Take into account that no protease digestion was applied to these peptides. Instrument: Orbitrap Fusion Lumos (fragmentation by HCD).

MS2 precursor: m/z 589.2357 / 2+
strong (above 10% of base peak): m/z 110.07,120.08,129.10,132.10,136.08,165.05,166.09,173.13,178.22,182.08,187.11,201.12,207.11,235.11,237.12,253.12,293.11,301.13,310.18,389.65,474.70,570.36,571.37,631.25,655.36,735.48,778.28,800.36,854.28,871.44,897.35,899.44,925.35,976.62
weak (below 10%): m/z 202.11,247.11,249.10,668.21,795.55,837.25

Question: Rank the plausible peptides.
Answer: HYSENM(ox)FSF, 99%

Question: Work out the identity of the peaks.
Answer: 120.08: imm F, 136.08: imm Y, 778.28: b6, 631.25: b5, 166.09: y1, 253.12: y2, 389.65: b6^2+, 925.35: b7, 235.11: y2-18, 110.07: imm H, 301.13: b2, 897.35: a7